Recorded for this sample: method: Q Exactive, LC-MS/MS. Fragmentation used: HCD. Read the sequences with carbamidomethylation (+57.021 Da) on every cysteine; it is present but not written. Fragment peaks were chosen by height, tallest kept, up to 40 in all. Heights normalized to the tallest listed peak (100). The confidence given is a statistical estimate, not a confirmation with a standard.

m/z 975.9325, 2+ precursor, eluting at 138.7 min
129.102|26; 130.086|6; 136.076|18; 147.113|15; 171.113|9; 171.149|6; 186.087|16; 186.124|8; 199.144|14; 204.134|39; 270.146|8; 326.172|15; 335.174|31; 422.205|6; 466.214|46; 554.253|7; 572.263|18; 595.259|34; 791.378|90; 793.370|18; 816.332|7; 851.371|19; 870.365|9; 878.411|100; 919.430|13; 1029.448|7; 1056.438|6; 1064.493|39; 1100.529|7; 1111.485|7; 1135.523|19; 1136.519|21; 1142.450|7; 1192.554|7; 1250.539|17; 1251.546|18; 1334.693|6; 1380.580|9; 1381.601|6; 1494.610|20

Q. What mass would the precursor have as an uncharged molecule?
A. The m/z less the proton mass (1.00728), all multiplied by 2, is 1949.850 Da.

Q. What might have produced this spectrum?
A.
1) LGTGQDEDAWSPVEMMGK (confidence 99%)

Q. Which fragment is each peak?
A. y1+ at 147.113 | y2+ at 204.134 | y3+ at 335.174 | y4+ at 466.214 | y5+ at 595.259 | y7+ at 791.378 | y8+ at 878.411 | y9+ at 1064.493 | y10+ at 1135.523 | y11+ at 1250.539 | y13+ at 1494.610 | b2+ at 171.113 | b6+ at 572.263 | b8+ at 816.332 | y1-H2O+ at 129.102 | y1-NH3+ at 130.086 | y2-H2O+ at 186.124 | b6-H2O+ at 554.253 | b9-NH3+ at 870.365 | b10-NH3+ at 1056.438 | internal GQ at 186.087 | internal PVE at 326.172 | y10+ isotope at 1136.519 | y11+ isotope at 1251.546

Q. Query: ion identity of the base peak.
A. m/z 878.411 is identified as y8+, representing the last 8 residues (SPVEMMGK), charge 1+.